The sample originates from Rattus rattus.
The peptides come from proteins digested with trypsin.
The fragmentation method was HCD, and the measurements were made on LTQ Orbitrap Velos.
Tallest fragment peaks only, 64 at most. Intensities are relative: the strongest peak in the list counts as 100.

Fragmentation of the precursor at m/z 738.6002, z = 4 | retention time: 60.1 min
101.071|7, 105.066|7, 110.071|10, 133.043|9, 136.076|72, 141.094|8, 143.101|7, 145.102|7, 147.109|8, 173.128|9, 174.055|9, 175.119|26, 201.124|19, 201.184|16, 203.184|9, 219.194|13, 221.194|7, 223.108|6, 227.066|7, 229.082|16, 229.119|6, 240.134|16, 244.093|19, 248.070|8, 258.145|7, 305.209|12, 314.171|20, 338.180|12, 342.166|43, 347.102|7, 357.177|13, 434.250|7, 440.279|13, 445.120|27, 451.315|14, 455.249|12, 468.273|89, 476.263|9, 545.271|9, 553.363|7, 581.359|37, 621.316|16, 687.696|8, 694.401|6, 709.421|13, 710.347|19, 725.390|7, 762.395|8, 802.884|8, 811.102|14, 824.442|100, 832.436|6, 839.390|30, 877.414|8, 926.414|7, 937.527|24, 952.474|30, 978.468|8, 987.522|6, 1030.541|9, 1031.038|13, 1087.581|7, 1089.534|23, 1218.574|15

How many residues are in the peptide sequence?
A total of 22 residues.

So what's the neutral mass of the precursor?
Neutral mass = 4 × (m/z − 1.00728) = 2950.372 Da.

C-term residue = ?
Arginine, i.e. R.

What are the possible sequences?
(itraq8)-YIQDIYSC(cam)GETVEHLEESTAFR (90%)

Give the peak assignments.
175.119 y1, 710.347 y6, 839.390 y7, 952.474 y8, 1089.534 y9, 545.271 y9++, 1218.574 y10, 802.884 y14++, 926.414 y16++, 468.273 b1, 581.359 b2, 709.421 b3, 824.442 b4, 937.527 b5, 476.263 y4-H2O, 440.279 a1, 553.363 a2, 173.128 TV-CO internal, 201.124 TV internal, 229.119 DI internal, 244.093 QD internal, 248.070 SC(cam) internal, 347.102 C(cam)GE internal, 357.177 IQD internal, 101.071 imm(Q), 110.071 imm(H), 133.043 imm(C(cam)), 136.076 imm(Y), 305.209 cleaved tag